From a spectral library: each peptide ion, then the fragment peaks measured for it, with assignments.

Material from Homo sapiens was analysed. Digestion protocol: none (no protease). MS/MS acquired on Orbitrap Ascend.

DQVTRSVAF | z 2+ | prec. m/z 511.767
797.332|100
399.170|79
187.108|71
611.232|50
603.227|48
458.240|47
779.441|38 "y7"
199.181|38
700.280|31
857.450|21 "b8"
354.646|19
786.411|18 "b7"
680.373|17 "y6"
805.396|16
338.660|13
244.093|12 "b2"
390.164|11
691.352|11
166.086|10 "y1"
120.081|10 "immonium F"
227.175|9
350.643|8
758.420|7 "a7"
237.123|7 "y2"
417.126|6
278.150|6
663.355|6
219.134|5
306.120|5
514.178|5
133.061|5
361.188|5
687.344|5 "b6"
379.711|5
406.247|4
578.270|4
892.424|4
446.718|4
710.304|4
376.167|4
829.452|4 "a8"
492.228|4
490.213|3
506.176|3
678.330|3
126.055|3
227.067|3 "b2-17"
195.113|3
614.362|3
264.135|3
777.403|3
874.419|2
807.436|2
503.259|2 "parent-17^2+"
302.117|2
320.074|2
541.295|2
708.378|2
226.082|2 "b2-18"
700.205|2
173.129|2
201.124|2
363.652|2
409.120|2
Estimated confidence: 0.99

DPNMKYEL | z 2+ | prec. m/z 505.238
281.052|100
136.076|97 "immonium Y"
283.049|78
1009.610|74
182.082|69
120.081|63
417.034|63
894.440|61 "y7"
861.452|58
797.388|57 "y6"
243.135|47 "y2-18"
129.102|45
400.984|44
149.045|42
165.055|40
823.376|39
185.092|38 "a2"
364.195|38
279.120|37
552.302|36 "y4"
774.416|35
183.149|32
1008.519|32
683.346|31 "y5"
878.375|27 "b7"
132.102|26 "y1"
601.111|26
159.077|22
242.151|22
749.330|22 "b6"
796.386|20
299.063|19
418.996|19
295.166|19
213.088|19 "b2"
185.165|18
415.037|18
141.066|18
207.113|17
826.484|17
698.390|16
324.229|16
876.428|16 "y7-18"
375.134|15
327.130|15 "b3"
523.320|14
666.293|14
211.145|14
458.170|14 "b4"
692.943|14
763.350|13 "int. PNMKYE"
872.559|13
413.744|13
212.104|13
679.320|12
660.372|12
458.228|12
173.093|12
331.166|11
773.414|11
143.118|11
488.216|11
187.072|11
361.026|11
Estimated confidence: 0.99